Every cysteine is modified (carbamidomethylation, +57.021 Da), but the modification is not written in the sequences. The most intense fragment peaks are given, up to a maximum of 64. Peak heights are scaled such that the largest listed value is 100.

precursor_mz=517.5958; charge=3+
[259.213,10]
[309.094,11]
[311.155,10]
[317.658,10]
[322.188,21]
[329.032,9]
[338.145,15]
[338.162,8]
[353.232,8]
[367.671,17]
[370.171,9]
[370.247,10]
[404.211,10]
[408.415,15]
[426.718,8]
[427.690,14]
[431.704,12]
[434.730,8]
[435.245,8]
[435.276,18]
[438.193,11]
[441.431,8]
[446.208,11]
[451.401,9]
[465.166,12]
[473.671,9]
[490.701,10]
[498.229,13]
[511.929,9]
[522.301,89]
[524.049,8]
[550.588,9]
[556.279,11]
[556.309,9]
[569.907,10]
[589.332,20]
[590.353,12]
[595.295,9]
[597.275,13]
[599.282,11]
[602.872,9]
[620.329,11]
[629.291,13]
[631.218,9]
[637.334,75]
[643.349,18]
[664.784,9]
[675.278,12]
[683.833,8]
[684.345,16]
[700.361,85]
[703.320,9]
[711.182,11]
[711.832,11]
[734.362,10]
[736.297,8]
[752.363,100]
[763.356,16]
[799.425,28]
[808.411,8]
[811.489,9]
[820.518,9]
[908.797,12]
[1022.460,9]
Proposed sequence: KQIADSGVDDSIFR, 99%
PTMs: none
Monoisotopic mass: 1549.7736 Da
Bonds covered: 9 of 13
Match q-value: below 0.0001
From protein: Signal recognition particle protein (srp, A0A0H3CCF4)
Protein positions: 362-375
Protein's organism: Caulobacter vibrioides
Observed mass: 1549.766 Da
Residues the ladder does not order: K1-I3, A4-D5, F13-R14
Matched peaks: [(322.188, "y2"), (367.671, "y6-H2O²⁺"), (370.247, "b3"), (435.276, "y3"), (446.208, "y8-NH3²⁺"), (511.929, "p-NH3³⁺"), (522.301, "y4"), (556.309, "b5"), (637.334, "y5"), (643.349, "b6"), (700.361, "b7"), (703.320, "y13-NH3²⁺"), (752.363, "y6"), (799.425, "b8")]

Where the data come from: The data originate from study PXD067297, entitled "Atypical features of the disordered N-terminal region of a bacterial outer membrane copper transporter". The sample was prepared from Caulobacter vibrioides NA1000. The sample: strain: NA1000; medium: PYE. Proteolytic enzyme: trypsin. MS instrument: timsTOF Pro.